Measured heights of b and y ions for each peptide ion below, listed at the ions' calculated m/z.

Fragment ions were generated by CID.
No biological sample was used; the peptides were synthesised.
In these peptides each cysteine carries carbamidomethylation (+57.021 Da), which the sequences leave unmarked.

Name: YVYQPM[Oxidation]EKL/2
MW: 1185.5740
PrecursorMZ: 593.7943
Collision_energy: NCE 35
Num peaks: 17
260.1969 3 y2
263.1390 35 b2
381.1967 7 y6(2+)
389.2395 2 y3
426.2024 13 b3
462.7284 32 y7(2+)
512.2626 2 y8(2+)
528.2469 3 b8(2+)
536.2748 2 y4
554.2609 24 b4
633.3276 79 y5
761.3862 21 y6
798.3491 2 b6
924.4495 100 y7
927.3917 7 b7
1023.5179 2 y8
1055.4867 1 b8

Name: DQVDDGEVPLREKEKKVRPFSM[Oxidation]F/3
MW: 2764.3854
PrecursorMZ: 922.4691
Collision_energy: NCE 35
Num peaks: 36
343.1612 4 b3
458.1881 4 b4
514.2733 2 y8(2+)
573.2151 7 b5
578.3208 7 y9(2+)
642.8421 4 y10(2+)
644.2748 7 y5
706.8896 11 y11(2+)
741.3652 4 b13(2+)
759.2792 5 b7
771.4109 4 y12(2+)
800.3760 9 y6
805.8865 12 b14(2+)
849.4614 4 y13(2+)
858.3476 7 b8
869.9340 16 b15(2+)
899.4444 18 y7
906.0035 2 y14(2+)
933.9814 9 b16(2+)
954.5298 53 y15(2+)
955.4003 5 b9
983.5156 9 b17(2+)
1004.0640 37 y16(2+)
1027.5393 19 y8
1061.5662 16 b18(2+)
1068.4844 5 b10
1097.0961 100 y18(2+)
1154.6095 47 y19(2+)
1155.6343 23 y9
1183.6268 4 b20(2+)
1212.1230 58 y20(2+)
1261.6572 40 y21(2+)
1284.6769 7 y10
1353.6281 7 b12
1481.7230 4 b13
1610.7656 2 b14

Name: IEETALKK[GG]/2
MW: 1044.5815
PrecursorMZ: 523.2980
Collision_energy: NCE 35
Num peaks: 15
243.1339 45 b2
372.1765 12 b3
389.2507 16 y2
393.2238 10 b7(2+)
402.2347 3 y6(2+)
466.7560 14 y7(2+)
473.2242 6 b4
502.3347 30 y3
544.2613 8 b5
573.3719 23 y4
657.3454 5 b6
674.4196 41 y5
785.4404 12 b7
803.4622 100 y6
932.5048 12 y7

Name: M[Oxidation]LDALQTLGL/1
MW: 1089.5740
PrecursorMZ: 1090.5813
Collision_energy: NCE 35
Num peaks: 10
376.1537 1 b3
447.1908 3 b4
531.3137 4 y5
560.2748 5 b5
644.3978 5 y6
688.3334 11 b6
789.3811 19 b7
830.4618 1 y8
902.4652 100 b8
959.4866 24 b9

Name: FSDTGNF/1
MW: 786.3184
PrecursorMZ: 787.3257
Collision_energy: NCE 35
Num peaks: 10
235.1077 1 b2
280.1292 4 y2
337.1506 3 y3
350.1347 5 b3
438.1983 16 y4
451.1823 26 b4
508.2038 32 b5
553.2253 21 y5
622.2467 100 b6
640.2573 11 y6

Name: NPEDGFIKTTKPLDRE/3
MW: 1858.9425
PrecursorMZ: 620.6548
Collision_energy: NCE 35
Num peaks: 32
212.1030 5 b2
304.1616 10 y2
315.1663 12 y5(2+)
341.1456 8 b3
379.2138 5 y6(2+)
419.1885 5 y3
429.7376 3 y7(2+)
456.1725 20 b4
480.2614 23 y8(2+)
513.1940 8 b5
532.2725 10 y4
544.3090 38 y9(2+)
552.2720 10 b10(2+)
600.8510 10 y10(2+)
629.3253 78 y5
660.2624 5 b6
664.8459 8 b12(2+)
674.3852 12 y11(2+)
702.8959 75 y12(2+)
721.3879 8 b13(2+)
757.4203 10 y6
760.4094 100 y13(2+)
773.3464 10 b7
778.9014 10 b14(2+)
824.9307 53 y14(2+)
856.9520 8 b15(2+)
858.4680 10 y7
873.4570 12 y15(2+)
901.4414 5 b8
959.5156 5 y8
1002.4891 3 b9
1103.5367 8 b10

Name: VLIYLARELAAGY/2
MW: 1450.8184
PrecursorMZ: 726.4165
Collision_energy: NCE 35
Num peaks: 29
239.1026 11 y2
310.1397 20 y3
326.2438 1 b3
381.1768 26 y4
479.7896 3 b8(2+)
482.2665 1 y9(2+)
489.3072 3 b4
494.2609 5 y5
536.3317 10 b9(2+)
563.7982 2 y10(2+)
571.8502 51 b10(2+)
602.3912 6 b5
607.3688 100 b11(2+)
620.3402 4 y11(2+)
623.3035 5 y6
635.8795 82 b12(2+)
673.4283 6 b6
676.8823 4 y12(2+)
779.4046 8 y7
829.5294 10 b7
850.4418 9 y8
958.5720 8 b8
963.5258 5 y9
1071.6561 70 b9
1126.5891 5 y10
1142.6932 67 b10
1213.7303 18 b11
1239.6732 2 y11
1270.7518 4 b12

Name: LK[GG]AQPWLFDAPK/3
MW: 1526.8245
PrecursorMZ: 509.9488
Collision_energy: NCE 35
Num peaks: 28
215.6185 1 y4(2+)
244.1656 5 y2
278.1661 2 b4(2+)
289.1526 1 y5(2+)
315.2027 4 y3
326.6925 5 b5(2+)
345.6947 13 y6(2+)
356.2292 14 b2
419.7321 56 b6(2+)
427.2664 3 b3
430.2296 10 y4
438.7343 3 y7(2+)
476.2742 100 b7(2+)
487.2607 61 y8(2+)
549.8083 8 b8(2+)
551.2900 1 y9(2+)
555.3250 29 b4
577.2980 71 y5
586.8086 7 y10(2+)
607.3218 4 b9(2+)
642.8404 94 b10(2+)
690.3821 67 y6
691.3668 26 b11(2+)
707.8775 40 y11(2+)
838.4570 8 b6
876.4614 3 y7
951.5411 1 b7
973.5142 2 y8

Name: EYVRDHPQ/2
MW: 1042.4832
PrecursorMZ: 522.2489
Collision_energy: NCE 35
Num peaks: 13
244.1292 82 y2
274.6450 2 b4(2+)
332.1585 4 b5(2+)
381.1881 4 y3
449.2143 17 b7(2+)
457.7276 27 y7(2+)
496.2150 2 y4
548.2827 1 b4
652.3162 1 y5
663.3097 4 b5
751.3846 7 y6
800.3686 100 b6
914.4479 12 y7